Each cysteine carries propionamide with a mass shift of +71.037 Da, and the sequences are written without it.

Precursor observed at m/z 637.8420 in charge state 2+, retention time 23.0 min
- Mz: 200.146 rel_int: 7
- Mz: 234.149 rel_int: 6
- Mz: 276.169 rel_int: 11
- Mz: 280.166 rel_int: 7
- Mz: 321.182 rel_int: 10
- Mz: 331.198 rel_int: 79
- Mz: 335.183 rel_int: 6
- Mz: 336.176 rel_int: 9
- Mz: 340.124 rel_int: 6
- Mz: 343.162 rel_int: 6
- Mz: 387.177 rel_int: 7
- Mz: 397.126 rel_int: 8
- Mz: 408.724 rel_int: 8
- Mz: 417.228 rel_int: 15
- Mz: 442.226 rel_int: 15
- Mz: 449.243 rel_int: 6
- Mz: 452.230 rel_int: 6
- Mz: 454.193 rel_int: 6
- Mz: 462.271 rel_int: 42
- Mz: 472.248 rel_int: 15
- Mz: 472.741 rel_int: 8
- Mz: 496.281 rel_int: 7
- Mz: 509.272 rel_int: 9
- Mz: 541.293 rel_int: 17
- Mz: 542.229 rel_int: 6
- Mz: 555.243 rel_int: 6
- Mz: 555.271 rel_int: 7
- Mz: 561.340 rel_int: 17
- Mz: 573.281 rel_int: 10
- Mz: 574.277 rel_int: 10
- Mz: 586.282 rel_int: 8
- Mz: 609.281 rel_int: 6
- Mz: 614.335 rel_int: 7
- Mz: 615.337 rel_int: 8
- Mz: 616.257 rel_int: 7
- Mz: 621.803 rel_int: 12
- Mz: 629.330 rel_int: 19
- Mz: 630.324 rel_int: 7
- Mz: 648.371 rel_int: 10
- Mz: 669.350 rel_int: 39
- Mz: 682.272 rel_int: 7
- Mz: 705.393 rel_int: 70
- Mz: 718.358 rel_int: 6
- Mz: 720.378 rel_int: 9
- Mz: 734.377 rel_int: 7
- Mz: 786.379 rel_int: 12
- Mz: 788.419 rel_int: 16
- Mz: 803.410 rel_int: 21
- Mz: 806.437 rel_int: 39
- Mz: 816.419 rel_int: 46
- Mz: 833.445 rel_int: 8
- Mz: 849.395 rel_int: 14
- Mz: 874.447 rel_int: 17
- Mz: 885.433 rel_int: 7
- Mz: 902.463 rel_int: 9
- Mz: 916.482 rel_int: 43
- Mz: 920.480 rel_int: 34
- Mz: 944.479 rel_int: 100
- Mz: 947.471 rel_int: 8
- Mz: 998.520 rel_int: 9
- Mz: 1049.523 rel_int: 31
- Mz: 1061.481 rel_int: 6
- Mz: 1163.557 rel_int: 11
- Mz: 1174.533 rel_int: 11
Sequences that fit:
1. CRPLQFQPSK | high
Precursor error: +7.3 ppm; Bond coverage: 5 of 9; Source protein: Arginyl-tRNA--protein transferase 1 (ATE1, O95260); Residues: 79-88; Species: Homo sapiens; Precursor neutral mass: 1273.669 Da
Matched peaks:
y_2+ 234.149
y_3+ 331.198
b_5++ 335.183
y_4-NH3+ 442.226
b_7++ 472.741
b_4+ 541.293
PLQFQ internal 614.335
precursor-NH3++ 629.330
b_5+ 669.350
y_6+ 734.377
b_6+ 816.419
a_7+ 916.482
b_7+ 944.479
Likely co-fragmented peptide: INENTGSVSVTR [z=2] - y_2+ 276.169, y_4+ 462.271, y_5+ 561.340, y_6+ 648.371, y_7+ 705.393, y_8+ 806.437, y_9+ 920.480, y_10+ 1049.523

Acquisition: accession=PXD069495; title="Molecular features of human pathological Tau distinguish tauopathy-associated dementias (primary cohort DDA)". The origin of the sample is Homo sapiens. Conditions of this sample: material: cerebral cortex; clinical group: chronic traumatic encephalopathy; extract: sarkosyl-insoluble fraction. The protease used was trypsin. Instrument: timsTOF Pro.